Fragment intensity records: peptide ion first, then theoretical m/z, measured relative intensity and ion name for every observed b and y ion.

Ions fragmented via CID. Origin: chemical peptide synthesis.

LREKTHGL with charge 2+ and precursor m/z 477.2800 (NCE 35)
189.123 Th, 2 "y(2)"
270.192 Th, 3 "b(2)"
326.182 Th, 10 "y(3)"
383.222 Th, 100 "b(6)++"
399.235 Th, 5 "b(3)"
411.733 Th, 38 "b(7)++"
420.738 Th, 51 "y(7)++"
427.230 Th, 4 "y(4)"
527.330 Th, 9 "b(4)"
555.325 Th, 2 "y(5)"
628.378 Th, 4 "b(5)"
684.367 Th, 3 "y(6)"
765.437 Th, 4 "b(6)"

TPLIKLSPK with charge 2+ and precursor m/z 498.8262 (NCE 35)
147.113 Th, 5 "y(1)"
199.108 Th, 23 "b(2)"
244.166 Th, 3 "y(2)"
277.189 Th, 3 "b(5)++"
312.192 Th, 45 "b(3)"
331.198 Th, 2 "y(3)"
333.731 Th, 1 "b(6)++"
343.234 Th, 2 "y(6)++"
377.247 Th, 5 "b(7)++"
399.776 Th, 31 "y(7)++"
425.276 Th, 41 "b(4)"
425.773 Th, 11 "b(8)++"
444.282 Th, 6 "y(4)"
448.302 Th, 60 "y(8)++"
553.371 Th, 3 "b(5)"
572.377 Th, 100 "y(5)"
666.455 Th, 3 "b(6)"
685.461 Th, 53 "y(6)"
753.487 Th, 3 "b(7)"
798.545 Th, 39 "y(7)"
850.540 Th, 16 "b(8)"
895.598 Th, 3 "y(8)"

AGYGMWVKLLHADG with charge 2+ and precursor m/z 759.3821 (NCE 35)
262.103 Th, 1 "y(3)"
349.151 Th, 4 "b(4)"
399.162 Th, 30 "y(4)"
480.191 Th, 7 "b(5)"
512.246 Th, 12 "y(5)"
519.790 Th, 2 "y(9)++"
560.305 Th, 2 "b(10)++"
585.310 Th, 7 "y(10)++"
613.821 Th, 21 "y(11)++"
625.330 Th, 18 "y(6)"
628.834 Th, 74 "b(11)++"
664.353 Th, 70 "b(12)++"
666.270 Th, 20 "b(6)"
695.353 Th, 22 "y(12)++"
721.866 Th, 100 "b(13)++"
723.864 Th, 12 "y(13)++"
753.425 Th, 6 "y(7)"
765.339 Th, 12 "b(7)"
852.494 Th, 36 "y(8)"
893.434 Th, 6 "b(8)"
1006.518 Th, 19 "b(9)"
1038.573 Th, 41 "y(9)"
1119.602 Th, 57 "b(10)"
1169.614 Th, 5 "y(10)"
1226.635 Th, 6 "y(11)"
1256.661 Th, 6 "b(11)"

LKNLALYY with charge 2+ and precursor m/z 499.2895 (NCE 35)
182.081 Th, 31 "y(1)"
242.186 Th, 7 "b(2)"
345.145 Th, 90 "y(2)"
356.229 Th, 2 "b(3)"
408.753 Th, 12 "b(7)++"
442.747 Th, 5 "y(7)++"
458.229 Th, 18 "y(3)"
469.313 Th, 21 "b(4)"
529.266 Th, 14 "y(4)"
540.350 Th, 28 "b(5)"
642.350 Th, 1 "y(5)"
653.434 Th, 100 "b(6)"
756.393 Th, 10 "y(6)"
816.498 Th, 74 "b(7)"
884.488 Th, 3 "y(7)"

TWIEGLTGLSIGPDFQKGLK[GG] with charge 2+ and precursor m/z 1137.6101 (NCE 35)
374.240 Th, 2 "y(2)"
401.218 Th, 1 "b(3)"
431.261 Th, 7 "y(3)"
530.261 Th, 2 "b(4)"
559.356 Th, 8 "y(4)"
587.282 Th, 2 "b(5)"
608.838 Th, 4 "y(10)++"
652.354 Th, 3 "y(11)++"
687.415 Th, 1 "y(5)"
700.366 Th, 5 "b(6)"
708.896 Th, 1 "y(12)++"
737.407 Th, 2 "y(13)++"
801.414 Th, 5 "b(7)"
834.483 Th, 22 "y(6)"
844.473 Th, 3 "y(15)++"
858.436 Th, 5 "b(8)"
872.983 Th, 4 "y(16)++"
937.505 Th, 12 "y(17)++"
949.510 Th, 4 "y(7)"
971.520 Th, 10 "b(9)"
994.047 Th, 20 "y(18)++"
1007.536 Th, 5 "b(19)++"
1046.563 Th, 35 "y(8)"
1058.552 Th, 7 "b(10)"
1087.086 Th, 11 "y(19)++"
1103.584 Th, 100 "y(9)"
1171.636 Th, 4 "b(11)"
1216.668 Th, 20 "y(10)"
1228.657 Th, 4 "b(12)"
1303.700 Th, 40 "y(11)"
1325.710 Th, 3 "b(13)"
1416.785 Th, 10 "y(12)"
1440.737 Th, 2 "b(14)"
1473.806 Th, 23 "y(13)"
1574.854 Th, 13 "y(14)"
1687.938 Th, 3 "y(15)"
1715.864 Th, 2 "b(16)"
1744.959 Th, 6 "y(16)"
1843.959 Th, 2 "b(17)"
1900.980 Th, 2 "b(18)"

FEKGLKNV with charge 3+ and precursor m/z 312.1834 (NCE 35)
118.086 Th, 13 "y(1)"
231.621 Th, 1 "b(4)++"
232.129 Th, 2 "y(2)"
265.668 Th, 3 "y(5)++"
277.118 Th, 9 "b(2)"
288.163 Th, 5 "b(5)++"
329.716 Th, 17 "y(6)++"
352.211 Th, 13 "b(6)++"
360.224 Th, 19 "y(3)"
394.237 Th, 71 "y(7)++"
409.232 Th, 100 "b(7)++"
473.308 Th, 1 "y(4)"
530.330 Th, 2 "y(5)"
703.414 Th, 1 "b(6)"

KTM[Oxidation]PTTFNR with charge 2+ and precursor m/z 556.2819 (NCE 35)
175.119 Th, 4 "y(1)"
230.150 Th, 4 "b(2)"
269.143 Th, 2 "y(4)++"
289.162 Th, 2 "y(2)"
368.193 Th, 5 "y(6)++"
377.185 Th, 8 "b(3)"
436.230 Th, 4 "y(3)"
441.711 Th, 11 "y(7)++"
492.234 Th, 17 "y(8)++"
537.278 Th, 6 "y(4)"
575.286 Th, 1 "b(5)"
638.326 Th, 4 "y(5)"
676.333 Th, 2 "b(6)"
735.378 Th, 100 "y(6)"
882.414 Th, 23 "y(7)"
937.445 Th, 3 "b(8)"
983.461 Th, 36 "y(8)"

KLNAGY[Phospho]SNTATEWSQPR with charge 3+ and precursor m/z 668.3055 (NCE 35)
272.172 Th, 40 "y(2)"
337.174 Th, 2 "y(5)++"
356.229 Th, 1 "b(3)"
400.230 Th, 25 "y(3)"
401.696 Th, 6 "y(6)++"
427.266 Th, 1 "b(4)"
452.220 Th, 12 "y(7)++"
487.262 Th, 36 "y(4)"
515.224 Th, 11 "b(9)++"
538.262 Th, 2 "y(9)++"
550.742 Th, 12 "b(10)++"
595.283 Th, 1 "y(10)++"
601.266 Th, 16 "b(11)++"
673.342 Th, 12 "y(5)"
727.317 Th, 4 "b(6)"
758.827 Th, 16 "b(13)++"
760.314 Th, 2 "y(12)++"
788.825 Th, 2 "y(13)++"
802.384 Th, 51 "y(6)"
866.372 Th, 100 "b(15)++"
881.365 Th, 12 "y(15)++"
903.432 Th, 20 "y(7)"
928.392 Th, 7 "b(8)"
937.907 Th, 1 "y(16)++"
974.469 Th, 2 "y(8)"
1029.440 Th, 3 "b(9)"
1100.477 Th, 8 "b(10)"
1201.525 Th, 3 "b(11)"
1330.568 Th, 3 "b(12)"

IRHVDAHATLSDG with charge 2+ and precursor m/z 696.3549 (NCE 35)
270.192 Th, 3 "b(2)"
278.098 Th, 5 "y(3)"
391.182 Th, 4 "y(4)"
407.251 Th, 16 "b(3)"
415.225 Th, 8 "b(7)++"
443.699 Th, 1 "y(9)++"
450.744 Th, 18 "b(8)++"
492.230 Th, 51 "y(5)"
493.233 Th, 15 "y(10)++"
501.267 Th, 30 "b(9)++"
506.320 Th, 10 "b(4)"
557.809 Th, 35 "b(10)++"
561.762 Th, 1 "y(11)++"
563.267 Th, 12 "y(6)"
601.325 Th, 33 "b(11)++"
621.347 Th, 63 "b(5)"
639.813 Th, 6 "y(12)++"
658.839 Th, 100 "b(12)++"
692.384 Th, 1 "b(6)"
700.326 Th, 2 "y(7)"
771.363 Th, 29 "y(8)"
829.443 Th, 29 "b(7)"
886.390 Th, 10 "y(9)"
900.480 Th, 22 "b(8)"
985.458 Th, 3 "y(10)"
1001.528 Th, 8 "b(9)"
1114.612 Th, 3 "b(10)"
1122.517 Th, 6 "y(11)"

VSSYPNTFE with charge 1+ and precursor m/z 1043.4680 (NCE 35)
295.129 Th, 1 "y(2)"
607.272 Th, 100 "y(5)"
648.299 Th, 3 "b(6)"
749.346 Th, 5 "b(7)"
770.336 Th, 15 "y(6)"
857.368 Th, 8 "y(7)"
896.415 Th, 10 "b(8)"
944.400 Th, 2 "y(8)"

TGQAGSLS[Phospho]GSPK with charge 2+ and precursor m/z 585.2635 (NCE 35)
244.166 Th, 44 "y(2)"
287.135 Th, 48 "b(3)"
331.198 Th, 21 "y(3)"
358.172 Th, 61 "b(4)"
388.219 Th, 26 "y(4)"
406.681 Th, 3 "y(8)++"
415.194 Th, 11 "b(5)"
442.200 Th, 3 "y(9)++"
502.226 Th, 7 "b(6)"
506.229 Th, 49 "y(10)++"
534.740 Th, 18 "y(11)++"
555.217 Th, 5 "y(5)"
668.302 Th, 2 "y(6)"
755.333 Th, 21 "y(7)"
782.308 Th, 3 "b(8)"
812.355 Th, 76 "y(8)"
839.329 Th, 2 "b(9)"
883.392 Th, 100 "y(9)"
926.362 Th, 11 "b(10)"
1023.414 Th, 4 "b(11)"

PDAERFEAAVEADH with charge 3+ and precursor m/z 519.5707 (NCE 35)
156.077 Th, 7 "y(1)"
213.087 Th, 12 "b(2)"
271.104 Th, 2 "y(2)"
284.124 Th, 3 "b(3)"
285.138 Th, 7 "b(5)++"
321.148 Th, 4 "y(6)++"
342.141 Th, 11 "y(3)"
356.667 Th, 5 "y(7)++"
358.672 Th, 3 "b(6)++"
413.167 Th, 3 "b(4)"
423.193 Th, 24 "b(7)++"
458.712 Th, 39 "b(8)++"
471.183 Th, 29 "y(4)"
494.230 Th, 38 "b(9)++"
494.722 Th, 16 "y(9)++"
543.764 Th, 11 "b(10)++"
569.268 Th, 2 "b(5)"
570.252 Th, 27 "y(5)"
572.773 Th, 10 "y(10)++"
608.286 Th, 14 "b(11)++"
637.294 Th, 13 "y(11)++"
641.289 Th, 13 "y(6)"
643.804 Th, 3 "b(12)++"
672.813 Th, 100 "y(12)++"
701.318 Th, 25 "b(13)++"
712.326 Th, 12 "y(7)"
716.336 Th, 2 "b(6)"
730.326 Th, 84 "y(13)++"
841.369 Th, 1 "y(8)"
845.379 Th, 6 "b(7)"
916.416 Th, 7 "b(8)"
987.453 Th, 14 "b(9)"
988.437 Th, 6 "y(9)"
1086.521 Th, 6 "b(10)"

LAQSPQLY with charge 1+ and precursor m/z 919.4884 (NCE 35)
295.165 Th, 2 "y(2)"
313.187 Th, 3 "b(3)"
400.219 Th, 3 "b(4)"
423.224 Th, 3 "y(3)"
497.272 Th, 3 "b(5)"
520.277 Th, 100 "y(4)"
607.309 Th, 38 "y(5)"
625.330 Th, 14 "b(6)"
735.367 Th, 15 "y(6)"
738.414 Th, 92 "b(7)"
806.404 Th, 2 "y(7)"

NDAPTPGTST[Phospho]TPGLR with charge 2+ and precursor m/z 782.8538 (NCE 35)
230.077 Th, 5 "b(2)"
301.114 Th, 21 "b(3)"
345.224 Th, 1 "y(3)"
398.167 Th, 2 "b(4)"
406.189 Th, 1 "y(7)++"
442.277 Th, 19 "y(4)"
485.224 Th, 2 "y(9)++"
499.215 Th, 18 "b(5)"
533.750 Th, 30 "y(10)++"
543.325 Th, 10 "y(5)"
584.274 Th, 5 "y(11)++"
632.800 Th, 100 "y(12)++"
653.289 Th, 4 "b(7)"
668.319 Th, 48 "y(13)++"
725.832 Th, 10 "y(14)++"
754.337 Th, 15 "b(8)"
811.371 Th, 7 "y(7)"
841.369 Th, 3 "b(9)"
912.419 Th, 2 "y(8)"
969.440 Th, 3 "y(9)"
1022.383 Th, 2 "b(10)"
1066.493 Th, 83 "y(10)"
1123.430 Th, 3 "b(11)"
1167.541 Th, 5 "y(11)"
1264.593 Th, 28 "y(12)"
1390.589 Th, 2 "b(14)"